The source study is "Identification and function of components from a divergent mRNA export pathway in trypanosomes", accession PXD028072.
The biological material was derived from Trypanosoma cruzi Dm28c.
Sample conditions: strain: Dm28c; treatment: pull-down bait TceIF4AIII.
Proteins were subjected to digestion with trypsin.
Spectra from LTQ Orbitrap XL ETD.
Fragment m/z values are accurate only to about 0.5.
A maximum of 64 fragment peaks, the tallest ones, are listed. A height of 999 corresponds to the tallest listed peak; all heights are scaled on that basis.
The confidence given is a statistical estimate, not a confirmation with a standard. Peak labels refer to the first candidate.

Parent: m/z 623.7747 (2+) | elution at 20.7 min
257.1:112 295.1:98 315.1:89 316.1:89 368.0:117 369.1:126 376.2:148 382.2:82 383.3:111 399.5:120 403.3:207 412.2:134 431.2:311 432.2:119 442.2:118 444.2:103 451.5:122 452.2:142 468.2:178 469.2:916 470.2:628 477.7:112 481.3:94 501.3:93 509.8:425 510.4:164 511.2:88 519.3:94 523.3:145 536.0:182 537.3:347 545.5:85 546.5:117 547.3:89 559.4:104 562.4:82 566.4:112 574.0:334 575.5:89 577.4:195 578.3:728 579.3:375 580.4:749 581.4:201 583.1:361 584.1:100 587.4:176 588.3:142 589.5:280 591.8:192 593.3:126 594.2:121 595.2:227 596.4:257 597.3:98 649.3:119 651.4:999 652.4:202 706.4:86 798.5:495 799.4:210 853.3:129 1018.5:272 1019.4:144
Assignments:
y3	376.2
y4	523.3
y5	580.4
y6	651.4
y7	798.5
y8^2	481.3
y9	1018.5
y9^2	509.8
y10^2	559.4
b5	596.4
y5-18	562.4
b4-18	431.2
b5-18	578.3
b6-18	649.3
b7-18	706.4
b8-18	853.3
b4-18 13C	432.2
y5 13C	581.4
b5 13C	597.3
y6 13C	652.4
y7 13C	799.4
y9 13C	1019.4
Proposed peptide: EVGYM[Oxidation]AGM[Oxidation]TQK
Conf.: 0.99
Modifications: oxidation on M5 and oxidation on M8
Chemical formula: C51H83N13O19S2
Calculated monoisotopic mass: 1245.5370 Da
Error: -1.7 ppm
Share of listed intensity explained: 44%
Cleavages seen: 8 of 10
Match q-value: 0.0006
Precursor neutral mass: 1245.535 Da